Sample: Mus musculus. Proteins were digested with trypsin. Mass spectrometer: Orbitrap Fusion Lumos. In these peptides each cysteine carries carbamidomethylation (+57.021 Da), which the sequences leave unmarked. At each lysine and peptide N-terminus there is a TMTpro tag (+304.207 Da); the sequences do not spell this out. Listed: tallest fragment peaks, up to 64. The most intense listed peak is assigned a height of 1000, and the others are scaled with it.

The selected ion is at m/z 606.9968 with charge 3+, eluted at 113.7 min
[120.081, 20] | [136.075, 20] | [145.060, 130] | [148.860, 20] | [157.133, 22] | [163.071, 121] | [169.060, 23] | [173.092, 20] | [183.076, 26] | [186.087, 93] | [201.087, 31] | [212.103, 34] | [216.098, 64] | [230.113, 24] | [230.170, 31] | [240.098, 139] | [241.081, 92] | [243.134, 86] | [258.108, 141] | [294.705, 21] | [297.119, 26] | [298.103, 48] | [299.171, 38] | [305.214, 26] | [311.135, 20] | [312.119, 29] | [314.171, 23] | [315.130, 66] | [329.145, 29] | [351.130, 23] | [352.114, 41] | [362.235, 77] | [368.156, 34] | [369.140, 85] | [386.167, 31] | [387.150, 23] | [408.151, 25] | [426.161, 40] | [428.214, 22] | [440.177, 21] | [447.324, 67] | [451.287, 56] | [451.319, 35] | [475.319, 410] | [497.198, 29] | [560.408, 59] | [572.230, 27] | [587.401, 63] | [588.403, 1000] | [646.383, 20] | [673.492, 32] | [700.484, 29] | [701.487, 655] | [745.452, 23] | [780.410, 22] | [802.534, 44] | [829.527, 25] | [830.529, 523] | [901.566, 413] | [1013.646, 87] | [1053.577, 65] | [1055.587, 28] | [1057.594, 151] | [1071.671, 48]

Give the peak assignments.
y2 +GS = 163.071; b1 +G = 362.235; b2 +L = 475.319; b3 +L = 588.403; b4 +L = 701.487; b5 +E = 830.529; b6 +A = 901.566; b8 +LG = 1071.671; y2-H2O = 145.060; y3-H2O = 216.098; a2 = 447.324; a3 = 560.408; a4 = 673.492; a5 = 802.534; internal EA-CO = 173.092; internal EA-H2O = 183.076; internal GQ = 186.087; internal EA = 201.087; internal QE-CO = 230.113; internal QE-H2O = 240.098; internal LE = 243.134; internal QE = 258.108; internal GQE-H2O = 297.119; internal LGQ = 299.171; internal QEA-H2O = 311.135; internal LEA = 314.171; internal GQE = 315.130; internal QEA = 329.145; internal QEQ-H2O = 368.156; internal EQE-H2O = 369.140; internal QEQ = 386.167; internal EQE = 387.150; internal LGQE = 428.214; tag ion = 305.214

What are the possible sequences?
GLLLEALGQEQEAGS
Certainty: 99%

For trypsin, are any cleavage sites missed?
No, none.

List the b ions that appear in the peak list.
b1, b2, b3, b4, b5, b6 and b8.

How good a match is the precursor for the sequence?
Calculated m/z: 606.9971; error: -0.5 ppm.

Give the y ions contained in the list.
y2.